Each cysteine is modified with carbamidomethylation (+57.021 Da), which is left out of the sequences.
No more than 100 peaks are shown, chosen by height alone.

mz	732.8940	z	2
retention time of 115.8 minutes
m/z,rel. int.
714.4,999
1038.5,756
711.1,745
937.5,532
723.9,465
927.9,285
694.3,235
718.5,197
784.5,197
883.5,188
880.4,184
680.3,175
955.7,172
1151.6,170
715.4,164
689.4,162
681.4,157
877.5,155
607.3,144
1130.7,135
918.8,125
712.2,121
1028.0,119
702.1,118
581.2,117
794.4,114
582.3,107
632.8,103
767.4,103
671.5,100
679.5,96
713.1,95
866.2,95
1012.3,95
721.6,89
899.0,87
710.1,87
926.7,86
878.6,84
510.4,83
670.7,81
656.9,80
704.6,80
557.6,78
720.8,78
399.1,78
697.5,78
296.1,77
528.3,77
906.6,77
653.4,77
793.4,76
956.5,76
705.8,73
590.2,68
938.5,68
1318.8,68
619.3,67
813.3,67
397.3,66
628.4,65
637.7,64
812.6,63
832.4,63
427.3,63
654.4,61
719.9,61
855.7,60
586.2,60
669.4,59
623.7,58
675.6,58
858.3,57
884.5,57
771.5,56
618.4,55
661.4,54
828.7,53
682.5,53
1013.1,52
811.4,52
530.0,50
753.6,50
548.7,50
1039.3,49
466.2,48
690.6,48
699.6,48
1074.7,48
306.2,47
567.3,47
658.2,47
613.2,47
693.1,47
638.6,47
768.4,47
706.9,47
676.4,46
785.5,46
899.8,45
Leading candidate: ISLITGWSSEMLK
Confidence: very strong, 99%
Modified residues: none
Monoisotopic mass: 1463.7694 Da
Mass error: +2.8 ppm
Matched intensity: 27%
Bond coverage: 9 of 12
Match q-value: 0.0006
From protein: Uncharacterized HTH-type transcriptional regulator YkuM (ykuM, O34827)
Protein's organism: Bacillus subtilis
Measured neutral mass: 1463.773 Da
Peak identities:
* 1038.5 = y9
* 937.5 = y8
* 723.9 = precursor-H2O(2+)
* 694.3 = y6
* 880.4 = y7
* 1151.6 = y10
* 607.3 = y5
* 632.8 = y11(2+)
* 510.4 = b5-H2O
* 296.1 = b3-H2O
* 528.3 = b5
* 938.5 = y8+i
* 1318.8 = b12
* 427.3 = b4
* 771.5 = b7
* 1039.3 = y9+i
* 1074.7 = b10
* 567.3 = b6-H2O

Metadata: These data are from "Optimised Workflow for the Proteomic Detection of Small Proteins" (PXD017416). Taxon: Bacillus subtilis subsp. subtilis str. 168. Experimental condition: strain: 168 trp+; material: cells; extract: Lys-C digest; method: LTQ Orbitrap Elite, CID. The data were collected using CID fragmentation. Fragment tolerance: 0.5 m/z.